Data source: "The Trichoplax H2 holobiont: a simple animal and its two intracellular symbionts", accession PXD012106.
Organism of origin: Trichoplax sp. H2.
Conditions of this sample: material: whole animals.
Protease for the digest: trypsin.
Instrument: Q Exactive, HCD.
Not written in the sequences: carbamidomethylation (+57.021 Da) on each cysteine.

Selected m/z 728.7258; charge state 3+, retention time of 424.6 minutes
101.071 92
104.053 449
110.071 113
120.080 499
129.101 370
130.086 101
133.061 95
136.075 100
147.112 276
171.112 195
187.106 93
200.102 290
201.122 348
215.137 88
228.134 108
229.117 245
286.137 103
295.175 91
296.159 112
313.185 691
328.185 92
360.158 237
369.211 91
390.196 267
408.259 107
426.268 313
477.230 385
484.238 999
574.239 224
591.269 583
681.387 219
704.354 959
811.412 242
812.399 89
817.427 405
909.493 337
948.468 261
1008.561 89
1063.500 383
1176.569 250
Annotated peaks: 101.071: a1 | 104.053: imm. M | 129.101: y1-H2O | 130.086: y1-NH3 | 147.112: y1 | 171.112: int GL | 200.102: b2 | 201.122: int LD-CO | 228.134: int LN | 229.117: int LD | 286.137: int GLD | 295.175: b3-H2O | 296.159: b3-NH3 | 313.185: b3 | 328.185: int LDV | 360.158: int LDM | 369.211: int LPTG | 390.196: y3 | 408.259: b4-H2O | 426.268: b4 | 477.230: y4 | 484.238: int PTGLD | 574.239: y5-NH3 | 591.269: y5 | 681.387: b7 | 704.354: y6 | 817.427: y7 | 909.493: b9 | 948.468: y8 | 1008.561: b10 | 1063.500: y9 | 1176.569: y10
Candidates, best first:
- QALLPTGLDVLDMLLNSNEK (prob. 99%)
Modified residues: none
Chemical formula: C95H162N24O32S
Theoretical neutral mass: 2183.1508 Da
Source protein: Fatty acid synthase (TRIADDRAFT_34034, B3SDM5)
Residues: 534-553
Measured neutral mass: 2183.156 Da
Order not fixed by the main ion series: Q1-A2, P5-G7, L8-D9, N18-E19